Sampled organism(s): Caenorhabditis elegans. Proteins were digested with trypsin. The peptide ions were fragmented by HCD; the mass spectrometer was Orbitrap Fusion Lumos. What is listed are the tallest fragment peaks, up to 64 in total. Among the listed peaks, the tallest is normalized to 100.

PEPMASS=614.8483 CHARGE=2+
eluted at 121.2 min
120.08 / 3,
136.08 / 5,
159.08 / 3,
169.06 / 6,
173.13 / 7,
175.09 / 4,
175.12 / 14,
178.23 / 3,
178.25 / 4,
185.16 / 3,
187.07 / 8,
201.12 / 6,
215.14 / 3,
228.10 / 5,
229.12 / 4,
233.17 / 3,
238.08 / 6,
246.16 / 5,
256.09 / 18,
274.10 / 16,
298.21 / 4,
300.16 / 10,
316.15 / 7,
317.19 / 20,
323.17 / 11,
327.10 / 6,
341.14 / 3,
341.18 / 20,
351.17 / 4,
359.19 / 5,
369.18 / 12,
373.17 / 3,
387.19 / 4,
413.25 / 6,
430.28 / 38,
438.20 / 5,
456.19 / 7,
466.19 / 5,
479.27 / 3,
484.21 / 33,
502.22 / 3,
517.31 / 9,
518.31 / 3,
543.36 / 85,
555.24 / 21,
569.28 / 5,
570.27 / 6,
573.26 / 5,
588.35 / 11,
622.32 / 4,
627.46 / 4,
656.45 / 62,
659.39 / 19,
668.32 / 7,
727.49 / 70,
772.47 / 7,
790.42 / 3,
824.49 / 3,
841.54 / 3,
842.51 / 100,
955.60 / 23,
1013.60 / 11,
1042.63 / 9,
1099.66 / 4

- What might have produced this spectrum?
  #1 EGSLDAIIIAAR - secure

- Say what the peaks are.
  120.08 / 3 [?],
136.08 / 5 [?],
159.08 / 3 [a2],
169.06 / 6 [b2-H2O],
173.13 / 7 [int SL-CO],
175.09 / 4 [?],
175.12 / 14 [y1],
178.23 / 3 [?],
178.25 / 4 [?],
185.16 / 3 [?],
187.07 / 8 [b2],
201.12 / 6 [int SL],
215.14 / 3 [?],
228.10 / 5 [?],
229.12 / 4 [int LD],
233.17 / 3 [?],
238.08 / 6 [?],
246.16 / 5 [y2],
256.09 / 18 [b3-H2O],
274.10 / 16 [b3],
298.21 / 4 [int AII],
300.16 / 10 [int LDA],
316.15 / 7 [int SLD],
317.19 / 20 [y3],
323.17 / 11 [?],
327.10 / 6 [?],
341.14 / 3 [?],
341.18 / 20 [?],
351.17 / 4 [?],
359.19 / 5 [a4],
369.18 / 12 [b4-H2O],
373.17 / 3 [int GSLD],
387.19 / 4 [b4],
413.25 / 6 [y4-NH3],
430.28 / 38 [y4],
438.20 / 5 [?],
456.19 / 7 [?],
466.19 / 5 [?],
479.27 / 3 [?],
484.21 / 33 [b5-H2O],
502.22 / 3 [b5],
517.31 / 9 [?],
518.31 / 3 [?],
543.36 / 85 [y5],
555.24 / 21 [b6-H2O],
569.28 / 5 [?],
570.27 / 6 [?],
573.26 / 5 [b6],
588.35 / 11 [?],
622.32 / 4 [?],
627.46 / 4 [?],
656.45 / 62 [y6],
659.39 / 19 [?],
668.32 / 7 [b7-H2O],
727.49 / 70 [y7],
772.47 / 7 [?],
790.42 / 3 [?],
824.49 / 3 [y8-H2O],
841.54 / 3 [?],
842.51 / 100 [y8],
955.60 / 23 [y9],
1013.60 / 11 [?],
1042.63 / 9 [y10],
1099.66 / 4 [y11]

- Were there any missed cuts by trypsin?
  No.

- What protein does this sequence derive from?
  START domain-containing protein (C29F5.1, Q18310), residues 89 to 100.

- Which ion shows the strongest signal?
  The annotation at m/z 842.51 is y8, which stands for the last 8 residues (DAIIIAAR), charge 1+.

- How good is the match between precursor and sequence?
  That is an error of -0.2 ppm, since the calculated m/z is 614.8484.